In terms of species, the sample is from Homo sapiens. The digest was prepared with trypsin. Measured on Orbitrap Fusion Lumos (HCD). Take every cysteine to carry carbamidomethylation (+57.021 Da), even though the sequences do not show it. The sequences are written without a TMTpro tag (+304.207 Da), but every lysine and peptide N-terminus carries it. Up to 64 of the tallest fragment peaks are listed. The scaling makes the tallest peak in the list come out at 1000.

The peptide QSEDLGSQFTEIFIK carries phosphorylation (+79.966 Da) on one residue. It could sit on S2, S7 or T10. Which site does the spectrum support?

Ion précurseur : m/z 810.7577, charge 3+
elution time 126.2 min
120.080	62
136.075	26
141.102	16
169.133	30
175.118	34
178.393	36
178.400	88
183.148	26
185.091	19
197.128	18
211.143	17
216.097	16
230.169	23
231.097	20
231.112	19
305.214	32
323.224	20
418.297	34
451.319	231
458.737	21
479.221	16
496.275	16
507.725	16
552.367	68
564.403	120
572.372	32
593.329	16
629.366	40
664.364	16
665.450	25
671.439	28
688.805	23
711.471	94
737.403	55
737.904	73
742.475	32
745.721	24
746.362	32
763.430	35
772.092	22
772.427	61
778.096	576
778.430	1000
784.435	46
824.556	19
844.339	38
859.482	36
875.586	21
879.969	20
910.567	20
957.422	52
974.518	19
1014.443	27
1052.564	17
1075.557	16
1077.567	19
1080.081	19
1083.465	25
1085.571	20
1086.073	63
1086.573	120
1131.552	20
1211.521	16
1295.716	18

S2 accounts for b4+ at 844.339, b5+ at 957.422 and b6+ at 1014.443, which S7 cannot do. Checked against b4+ at 844.339, b5+ at 957.422 and b6+ at 1014.443: S2 fits, no fit for T10. S2 is the site: QS[+79.9663]EDLGSQFTEIFIK.

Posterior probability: 90%
Interpreted peaks: 120.080 (F immonium); 305.214 (intact tag); 451.319 (y1+); 564.403 (y2+); 711.471 (y3+); 746.362 (b4-H3PO4+); 778.096 (precursor-H3PO4+++); 778.430 (precursor-H3PO4+++ 13C); 824.556 (y4+); 844.339 (b4+); 957.422 (b5+); 1014.443 (b6+); 1083.465 (b7-H2O+); 1131.552 (b8-H3PO4+); 1211.521 (b8-H2O+)